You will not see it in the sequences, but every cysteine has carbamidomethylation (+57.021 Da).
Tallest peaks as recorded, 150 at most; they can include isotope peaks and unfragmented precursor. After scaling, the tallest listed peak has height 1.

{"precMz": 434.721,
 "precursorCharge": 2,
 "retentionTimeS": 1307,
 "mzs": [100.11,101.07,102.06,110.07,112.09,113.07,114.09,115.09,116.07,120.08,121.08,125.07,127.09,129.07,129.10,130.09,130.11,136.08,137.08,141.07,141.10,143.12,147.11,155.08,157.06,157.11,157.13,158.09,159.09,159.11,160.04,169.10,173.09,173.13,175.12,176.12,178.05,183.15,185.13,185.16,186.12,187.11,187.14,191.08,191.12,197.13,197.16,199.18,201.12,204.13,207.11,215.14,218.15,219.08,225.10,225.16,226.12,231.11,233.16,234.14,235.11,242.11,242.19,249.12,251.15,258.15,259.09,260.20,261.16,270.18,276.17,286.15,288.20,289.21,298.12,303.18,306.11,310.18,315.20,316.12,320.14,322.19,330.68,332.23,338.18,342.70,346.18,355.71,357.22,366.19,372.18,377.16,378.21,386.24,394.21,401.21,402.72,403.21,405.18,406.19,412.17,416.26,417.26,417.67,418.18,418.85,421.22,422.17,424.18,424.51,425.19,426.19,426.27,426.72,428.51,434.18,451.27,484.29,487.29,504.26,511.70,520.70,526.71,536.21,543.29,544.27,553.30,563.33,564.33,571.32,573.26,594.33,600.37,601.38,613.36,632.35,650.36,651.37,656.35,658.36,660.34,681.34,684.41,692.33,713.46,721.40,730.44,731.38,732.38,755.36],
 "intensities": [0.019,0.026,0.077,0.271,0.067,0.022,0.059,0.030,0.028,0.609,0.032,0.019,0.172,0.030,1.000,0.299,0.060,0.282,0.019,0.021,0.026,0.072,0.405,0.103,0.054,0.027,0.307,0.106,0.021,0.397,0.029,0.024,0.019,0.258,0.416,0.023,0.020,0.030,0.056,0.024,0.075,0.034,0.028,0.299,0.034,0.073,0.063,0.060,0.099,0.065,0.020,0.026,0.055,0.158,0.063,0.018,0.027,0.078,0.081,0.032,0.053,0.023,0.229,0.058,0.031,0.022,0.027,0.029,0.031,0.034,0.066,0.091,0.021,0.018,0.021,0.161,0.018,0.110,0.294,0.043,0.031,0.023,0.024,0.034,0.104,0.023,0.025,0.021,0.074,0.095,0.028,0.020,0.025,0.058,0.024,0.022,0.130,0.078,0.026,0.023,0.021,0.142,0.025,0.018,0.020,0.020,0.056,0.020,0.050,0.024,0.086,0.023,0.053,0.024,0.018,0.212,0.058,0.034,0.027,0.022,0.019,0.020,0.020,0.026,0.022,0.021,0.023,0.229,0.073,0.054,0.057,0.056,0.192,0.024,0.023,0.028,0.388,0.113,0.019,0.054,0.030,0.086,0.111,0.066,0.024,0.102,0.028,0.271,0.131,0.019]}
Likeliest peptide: M(+15.99)ASFIQR 99%
Modifications: oxidation on M1; Intensity explained: 27%; Bond coverage: 6 of 6; Measured neutral mass: 867.427 Da; Stretches of unproven order: none
Assignments: 175.12 [y1], 303.18 [y2], 416.26 [y3], 563.33 [y4], 650.36 [y5], 721.40 [y6], 219.08 [b2], 306.11 [b3], 157.11 [y1-H2O], 158.09 [y1-NH3], 286.15 [y2-NH3], 632.35 [y5-H2O], 155.08 [b2-CH4SO], 242.11 [b3-CH4SO], 191.08 [a2], 402.72 [prec-CH4SO^2], 101.07 [Imm-Q], 112.09 [Imm-R-NH3], 120.08 [Imm-F], 121.08 [Imm-F M+1], 176.12 [y1 M+1], 564.33 [y4 M+1], 651.37 [y5 M+1]

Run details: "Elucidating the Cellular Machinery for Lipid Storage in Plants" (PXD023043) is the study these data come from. This sample is of Nicotiana benthamiana origin. Leaf lysate GFP-Trap affinity capture, SDS elution, stacking-gel concentration, reduction/alkylation, in-gel trypsin digestion; nanoLC (EASY-nLC 1000, PepMap C18) MS/MS on Q Exactive. Sample details: material: leaf GFP affinity capture eluate; extract: GFP-Trap pull-down, in-gel trypsin digest. The enzyme used for digestion was trypsin. Analysis was carried out on Q Exactive.